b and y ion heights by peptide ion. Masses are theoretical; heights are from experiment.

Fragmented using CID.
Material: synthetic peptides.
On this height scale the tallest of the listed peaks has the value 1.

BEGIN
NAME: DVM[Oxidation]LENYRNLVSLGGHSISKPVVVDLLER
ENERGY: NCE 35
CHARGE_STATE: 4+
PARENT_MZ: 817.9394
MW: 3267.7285
(362.138,0.086) b3;
(389.908,0.025) y10^3;
(417.246,0.049) y3;
(471.785,0.012) y8^2;
(475.222,0.025) b4;
(519.240,0.025) b8^2;
(520.311,0.284) y9^2;
(530.330,0.198) y4;
(531.310,0.099) y14^3;
(550.318,0.049) y15^3;
(569.325,0.086) y16^3;
(576.261,0.161) b9^2;
(584.358,0.012) y10^2;
(604.265,0.049) b5;
(605.633,0.037) b16^3;
(607.019,0.037) y17^3;
(627.874,0.049) y11^2;
(632.803,0.309) b10^2;
(634.644,0.074) b17^3;
(636.030,0.161) y18^3;
(645.357,0.271) y5;
(669.053,0.111) y19^3;
(672.339,0.049) b18^3;
(682.337,0.210) b11^2;
(684.417,0.086) y12^2;
(701.349,0.062) b19^3;
(718.308,0.173) b6;
(725.853,0.161) b12^2;
(727.932,0.222) y13^2;
(744.425,0.432) y6;
(776.399,0.136) b21^3;
(782.395,0.062) b13^2;
(796.462,0.407) y14^2;
(809.421,0.074) b22^3;
(810.906,0.037) b14^2;
(824.973,0.025) y15^2;
(839.417,0.049) b15^2;
(842.444,0.111) b23^3;
(843.493,0.395) y7;
(851.150,0.222) y23^3;
(853.483,0.766) y16^2;
(875.467,0.086) b24^3;
(881.371,0.086) b7;
(889.164,0.309) y24^3;
(907.946,0.185) b16^2;
(910.025,0.259) y17^2;
(913.809,0.161) b25^3;
(932.179,0.173) y25^3;
(942.562,0.148) y8;
(951.462,0.086) b17^2;
(953.541,1.000) y18^2;
(969.873,0.605) y26^3;
(989.199,0.062) b27^3;
(1003.076,0.469) y19^2;
(1008.004,0.296) b18^2;
(1018.885,0.642) y27^3;
(1032.213,0.049) b28^3;
(1037.472,0.074) b8;
(1039.615,0.407) y9;
(1051.520,0.247) b19^2;
(1059.618,0.086) y20^2;
(1115.568,0.556) b20^2;
(1116.639,0.173) y21^2;
(1151.515,0.099) b9;
(1164.094,0.123) b21^2;
(1167.710,0.049) y10;
(1194.690,0.025) y22^2;
(1213.628,0.049) b22^2;
(1254.742,0.062) y11;
(1263.163,0.037) b23^2;
(1264.599,0.086) b10;
(1363.667,0.037) b11;
(1367.826,0.025) y12;
(1450.699,0.025) b12;
(1454.858,0.025) y13;
(1563.784,0.025) b13
END

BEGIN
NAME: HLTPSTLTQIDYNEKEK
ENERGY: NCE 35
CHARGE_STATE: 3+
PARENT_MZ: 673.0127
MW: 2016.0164
(251.150,0.220) b2;
(276.155,0.020) y2;
(352.198,0.070) b3;
(375.711,0.020) b7^2;
(404.250,0.070) y3;
(405.703,0.140) y6^2;
(426.235,0.090) b8^2;
(463.217,0.040) y7^2;
(490.264,0.010) b9^2;
(519.759,0.060) y8^2;
(533.293,0.030) y4;
(546.806,0.030) b10^2;
(583.788,0.050) y9^2;
(634.312,0.090) y10^2;
(637.330,0.100) b6;
(647.336,0.060) y5;
(741.378,0.030) y12^2;
(742.873,0.020) b13^2;
(750.414,0.150) b7;
(784.894,0.020) y13^2;
(807.394,0.040) b14^2;
(810.399,0.140) y6;
(833.420,0.390) y14^2;
(851.462,0.050) b8;
(871.441,0.020) b15^2;
(883.944,1.000) y15^2;
(925.426,0.410) y7;
(935.963,0.060) b16^2;
(940.486,0.320) y16^2;
(979.521,0.110) b9;
(1038.510,0.140) y8;
(1092.605,0.040) b10;
(1166.569,0.060) y9;
(1207.632,0.050) b11;
(1267.616,0.030) y10
END

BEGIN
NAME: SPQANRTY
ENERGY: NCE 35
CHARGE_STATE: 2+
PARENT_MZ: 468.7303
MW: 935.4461
(182.081,0.207) y1;
(185.092,0.138) b2;
(283.129,0.276) y2;
(313.151,0.138) b3;
(327.670,0.069) b6^2;
(376.688,0.689) y6^2;
(378.193,0.241) b7^2;
(384.188,0.310) b4;
(425.214,1.000) y7^2;
(439.230,0.207) y3;
(498.231,0.069) b5;
(553.273,0.483) y4;
(624.310,0.896) y5;
(654.332,0.276) b6;
(752.369,0.586) y6;
(755.379,0.379) b7
END

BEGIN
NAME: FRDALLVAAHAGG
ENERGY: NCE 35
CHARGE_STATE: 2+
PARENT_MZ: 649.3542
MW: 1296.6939
(304.177,0.020) b2;
(341.157,0.120) y4;
(408.242,0.020) b7^2;
(412.194,0.050) y5;
(419.204,0.030) b3;
(440.256,0.010) y10^2;
(443.761,0.080) b8^2;
(479.279,0.030) b9^2;
(483.231,0.170) y6;
(490.241,0.040) b4;
(497.769,0.040) y11^2;
(547.809,0.720) b10^2;
(575.820,0.040) y12^2;
(582.299,0.090) y7;
(583.327,1.000) b11^2;
(603.325,0.130) b5;
(611.838,0.490) b12^2;
(695.383,0.040) y8;
(716.409,0.090) b6;
(808.468,0.020) y9;
(815.477,0.280) b7;
(879.505,0.020) y10;
(886.515,0.170) b8;
(957.552,0.490) b9;
(994.532,0.030) y11;
(1094.611,0.040) b10;
(1150.633,0.030) y12
END

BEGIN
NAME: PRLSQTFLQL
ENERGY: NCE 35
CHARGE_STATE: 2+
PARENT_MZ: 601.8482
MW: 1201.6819
(254.161,0.050) b2;
(260.160,0.100) y2;
(342.195,0.010) b6^2;
(367.245,0.020) b3;
(373.245,0.060) y3;
(415.730,0.040) b7^2;
(454.277,0.070) b4;
(472.272,0.100) b8^2;
(520.313,0.050) y4;
(536.301,1.000) b9^2;
(553.322,0.020) y9^2;
(582.336,0.150) b5;
(621.361,0.020) y5;
(683.383,0.090) b6;
(830.452,0.200) b7;
(836.451,0.010) y7;
(943.536,0.430) b8;
(949.535,0.050) y8;
(1071.595,0.040) b9
END

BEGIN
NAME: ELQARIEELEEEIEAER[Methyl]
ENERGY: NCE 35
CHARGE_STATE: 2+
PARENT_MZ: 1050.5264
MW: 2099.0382
(371.193,0.020) b3;
(389.214,0.330) y3;
(442.230,0.020) b4;
(485.254,0.020) b8^2;
(518.257,0.090) y4;
(541.796,0.020) b9^2;
(598.331,0.200) b5;
(606.317,0.030) b10^2;
(631.341,0.400) y5;
(670.838,0.040) b11^2;
(695.323,0.020) y11^2;
(711.415,0.140) b6;
(735.360,0.080) b12^2;
(760.384,0.420) y6;
(791.902,0.030) b13^2;
(829.915,0.140) y13^2;
(840.457,0.710) b7;
(856.423,0.060) b14^2;
(865.434,0.190) y14^2;
(889.426,0.640) y7;
(891.941,0.040) b15^2;
(929.463,0.100) y15^2;
(956.463,0.010) b16^2;
(969.500,0.760) b8;
(986.005,1.000) y16^2;
(1018.469,0.450) y8;
(1082.584,0.280) b9;
(1131.553,0.810) y9;
(1211.627,0.620) b10;
(1260.595,0.900) y10;
(1340.669,0.440) b11;
(1389.638,0.460) y11;
(1469.712,0.580) b12;
(1502.722,0.590) y12;
(1582.796,0.220) b13;
(1711.839,0.510) b14;
(1729.860,0.010) y14;
(1782.876,0.160) b15;
(1911.918,0.560) b16
END

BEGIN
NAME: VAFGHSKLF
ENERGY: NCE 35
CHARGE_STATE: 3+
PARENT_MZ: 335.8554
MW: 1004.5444
(166.086,0.070) y1;
(171.113,0.160) b2;
(256.634,0.020) b5^2;
(279.170,0.010) y2;
(300.150,0.010) b6^2;
(316.182,0.030) y5^2;
(318.181,0.010) b3;
(344.692,0.030) y6^2;
(407.265,0.040) y3;
(418.227,1.000) y7^2;
(453.745,0.930) y8^2;
(494.297,0.020) y4
END

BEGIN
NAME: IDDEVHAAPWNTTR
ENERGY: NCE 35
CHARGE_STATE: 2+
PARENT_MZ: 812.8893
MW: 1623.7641
(344.145,0.040) b3;
(473.188,0.050) b4;
(474.725,0.010) b9^2;
(491.257,0.030) y4;
(527.265,0.160) y9^2;
(572.256,0.040) b5;
(576.799,0.050) y10^2;
(624.786,0.020) b11^2;
(641.320,0.050) y11^2;
(677.337,0.030) y5;
(698.834,0.260) y12^2;
(709.315,0.220) b6;
(756.347,0.040) y13^2;
(774.389,1.000) y6;
(780.352,0.430) b7;
(845.426,0.710) y7;
(851.389,0.530) b8;
(916.464,0.570) y8;
(1053.522,0.480) y9;
(1134.521,0.020) b10;
(1152.591,0.050) y10;
(1248.564,0.020) b11
END

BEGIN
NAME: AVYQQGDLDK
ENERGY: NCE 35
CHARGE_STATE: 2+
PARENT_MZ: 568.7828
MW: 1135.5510
(171.113,0.030) b2;
(262.140,0.040) y2;
(334.176,0.040) b3;
(375.224,0.050) y3;
(402.198,0.010) y7^2;
(462.235,0.040) b4;
(483.730,1.000) y8^2;
(490.251,0.030) y4;
(533.264,0.040) y9^2;
(547.272,0.200) y5;
(590.293,0.070) b5;
(647.315,0.020) b6;
(675.331,0.210) y6;
(762.342,0.030) b7;
(803.389,0.140) y7;
(875.426,0.030) b8;
(966.453,0.340) y8;
(990.453,0.070) b9
END

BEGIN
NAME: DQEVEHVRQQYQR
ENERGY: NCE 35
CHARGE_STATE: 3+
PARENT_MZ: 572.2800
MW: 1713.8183
(175.119,0.030) y1;
(244.093,0.070) b2;
(373.135,0.050) b3;
(439.733,0.080) y6^2;
(466.241,0.030) y3;
(472.204,0.040) b4;
(489.267,0.080) y7^2;
(497.241,0.040) b8^2;
(557.797,0.280) y8^2;
(561.270,0.380) b9^2;
(594.299,0.020) y4;
(601.246,0.020) b5;
(622.318,0.320) y9^2;
(625.300,0.020) b10^2;
(671.852,0.280) y10^2;
(706.831,0.020) b11^2;
(722.358,0.070) y5;
(736.374,1.000) y11^2;
(738.305,0.030) b6;
(770.861,0.070) b12^2;
(800.403,0.040) y12^2;
(837.374,0.020) b7
END

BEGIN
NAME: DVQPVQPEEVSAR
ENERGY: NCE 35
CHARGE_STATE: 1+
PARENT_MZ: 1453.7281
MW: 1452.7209
(432.257,0.020) y4;
(561.299,0.050) y5;
(787.394,0.040) y7;
(915.453,0.010) y8;
(1111.574,0.080) y10;
(1239.633,0.020) y11;
(1338.701,1.000) y12
END

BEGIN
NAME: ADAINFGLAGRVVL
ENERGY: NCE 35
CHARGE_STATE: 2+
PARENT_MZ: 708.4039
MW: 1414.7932
(231.170,0.060) y2;
(258.108,0.010) b3;
(330.239,0.030) y3;
(371.193,0.020) b4;
(392.756,0.010) y8^2;
(485.235,0.020) b5;
(486.340,0.050) y4;
(523.311,0.010) y10^2;
(543.361,0.350) y5;
(579.853,0.100) y11^2;
(593.322,0.760) b12^2;
(614.398,0.230) y6;
(615.372,0.070) y12^2;
(632.304,0.080) b6;
(642.857,1.000) b13^2;
(672.885,0.190) y13^2;
(689.325,0.030) b7;
(727.482,0.030) y7;
(784.504,0.110) y8;
(802.409,0.050) b8;
(873.446,0.060) b9;
(930.468,0.030) b10;
(931.572,0.060) y9;
(1045.615,0.070) y10;
(1086.569,0.130) b11;
(1185.637,0.290) b12
END

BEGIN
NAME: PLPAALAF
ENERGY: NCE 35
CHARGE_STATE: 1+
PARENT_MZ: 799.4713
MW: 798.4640
(379.234,0.060) b4;
(421.245,0.030) y4;
(450.271,0.190) b5;
(492.282,0.020) y5;
(563.355,0.520) b6;
(589.334,0.550) y6;
(634.392,1.000) b7
END